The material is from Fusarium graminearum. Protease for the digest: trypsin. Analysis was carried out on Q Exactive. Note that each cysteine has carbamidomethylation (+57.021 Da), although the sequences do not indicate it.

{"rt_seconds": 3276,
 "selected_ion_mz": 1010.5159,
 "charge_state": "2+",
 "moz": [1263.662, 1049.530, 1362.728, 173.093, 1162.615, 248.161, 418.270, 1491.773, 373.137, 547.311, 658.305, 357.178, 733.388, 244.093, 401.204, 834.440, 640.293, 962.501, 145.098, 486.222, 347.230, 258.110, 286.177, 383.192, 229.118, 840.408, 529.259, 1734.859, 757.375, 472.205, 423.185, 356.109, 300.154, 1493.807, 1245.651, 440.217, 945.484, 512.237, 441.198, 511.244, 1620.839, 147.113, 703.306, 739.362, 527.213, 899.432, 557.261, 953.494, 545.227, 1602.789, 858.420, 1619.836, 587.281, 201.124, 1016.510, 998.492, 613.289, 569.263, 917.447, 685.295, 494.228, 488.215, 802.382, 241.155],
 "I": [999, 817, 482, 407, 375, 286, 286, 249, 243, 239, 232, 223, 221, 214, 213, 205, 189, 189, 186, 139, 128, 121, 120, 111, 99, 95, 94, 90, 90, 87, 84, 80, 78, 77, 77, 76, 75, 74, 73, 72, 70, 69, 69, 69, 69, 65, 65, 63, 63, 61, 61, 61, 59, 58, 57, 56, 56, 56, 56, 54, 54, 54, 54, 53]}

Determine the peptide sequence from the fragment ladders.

At charge 2+, a precursor m/z of 1010.5159 gives a neutral mass of 2019.017 Da.

From a start of water plus a proton (19.018), the y ions read from the C-terminal end:
y1 147.113: +128.095 = K
y2 248.161: +101.048 = T
y3 347.230: +99.069 = V
y4 418.270: +71.040 = A
y5 547.311: +129.041 = E
y6 733.388: +186.077 = W
y7 834.440: +101.052 = T
y8 962.501: +128.061 = Q
y9 1049.530: +87.029 = S
y10 1162.615: +113.085 = L/I
y11 1263.662: +101.047 = T
y12 1362.728: +99.066 = V
y13 1491.773: +129.045 = E
y14 1619.836: +128.063 = Q
y15 1734.859: +115.023 = D
How far from the last y ion to MH+? 285.17 = a mass that would fit V + W

With a proton (1.007) as the starting point, the b ladder from the N-terminus reads:
b2 173.093: +172.086 = a mass that would fit A + T
b3 286.177: +113.084 = L/I
b4 401.204: +115.027 = D
b5 529.259: +128.055 = Q
b6 658.305: +129.046 = E
b7 757.375: +99.070 = V
b8 858.420: +101.045 = T

Together the steps give [172.086]LDQEVTLSQTWEAVTK, with each open stretch written as its mass. L stands for leucine or isoleucine, which have the same mass.

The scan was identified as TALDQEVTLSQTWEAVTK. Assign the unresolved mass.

TA accounts for the 172.086 gap (calc. 172.085).
Total: 2019.016 Da calculated, 2019.017 Da from the precursor.

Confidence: very strong, 99%
Interpreted peaks:
- 145.098: a2
- 147.113: y1
- 173.093: b2
- 201.124: VT internal
- 229.118: LD internal
- 244.093: DQ internal
- 248.161: y2
- 258.110: QE internal
- 286.177: b3
- 300.154: ALD internal
- 347.230: y3
- 357.178: LDQ internal
- 373.137: DQE internal
- 383.192: b4-H2O
- 401.204: b4
- 418.270: y4
- 472.205: DQEV internal
- 486.222: LDQE internal
- 488.215: TWEA internal
- 512.237: b5-NH3
- 529.259: b5
- 547.311: y5
- 640.293: b6-H2O
- 658.305: b6
- 733.388: y6
- 739.362: b7-H2O
- 757.375: b7
- 834.440: y7
- 840.408: b8-H2O
- 858.420: b8
- 953.494: b9-H2O
- 962.501: y8
- 1049.530: y9
- 1162.615: y10
- 1245.651: y11-H2O
- 1263.662: y11
- 1362.728: y12
- 1491.773: y13
- 1619.836: y14
- 1620.839: y14 13C
- 1734.859: y15